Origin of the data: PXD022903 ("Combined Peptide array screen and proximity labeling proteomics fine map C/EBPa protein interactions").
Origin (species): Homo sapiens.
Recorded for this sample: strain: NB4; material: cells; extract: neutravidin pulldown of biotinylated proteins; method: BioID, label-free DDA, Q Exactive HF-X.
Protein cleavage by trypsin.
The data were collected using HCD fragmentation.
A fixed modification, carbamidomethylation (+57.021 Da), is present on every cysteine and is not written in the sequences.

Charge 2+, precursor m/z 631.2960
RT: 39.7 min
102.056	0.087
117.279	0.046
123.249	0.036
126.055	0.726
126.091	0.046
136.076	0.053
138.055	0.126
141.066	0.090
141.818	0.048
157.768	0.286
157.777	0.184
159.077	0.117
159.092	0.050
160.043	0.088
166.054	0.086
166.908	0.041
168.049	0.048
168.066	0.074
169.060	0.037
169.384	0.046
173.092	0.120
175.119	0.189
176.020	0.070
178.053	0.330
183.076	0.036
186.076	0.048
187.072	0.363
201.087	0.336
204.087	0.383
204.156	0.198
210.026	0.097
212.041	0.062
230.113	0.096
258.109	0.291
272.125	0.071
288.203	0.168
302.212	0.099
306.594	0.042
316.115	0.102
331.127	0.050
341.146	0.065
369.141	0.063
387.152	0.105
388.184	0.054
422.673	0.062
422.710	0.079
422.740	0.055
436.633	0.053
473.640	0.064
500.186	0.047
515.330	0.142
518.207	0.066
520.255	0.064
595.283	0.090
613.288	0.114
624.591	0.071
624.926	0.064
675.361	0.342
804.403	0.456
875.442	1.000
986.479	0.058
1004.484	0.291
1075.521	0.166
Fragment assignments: 102.056 imm E, 159.077 a2, 169.060 b2-18, 173.092 internal-AE-28, 175.119 y1, 183.076 internal-AE-18, 187.072 b2, 201.087 internal-AE, 230.113 a3, 258.109 b3, 272.125 internal-AEA, 288.203 y2, 316.115 internal-DAE, 369.141 b4-18, 387.152 b4, 515.330 y4, 675.361 y5, 804.403 y6, 875.442 y7, 986.479 y8-18, 1004.484 y8, 1075.521 y9
Possible sequences: {"ADAEAECNILR": "99%"}
Molecular formula: C50H84N16O20S
Precursor mass error: +0.5 ppm
Bonds covered: 8 of 10
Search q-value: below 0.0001
Protein's organism: Homo sapiens
Order not fixed by the main ion series: A1-D2, N8-I9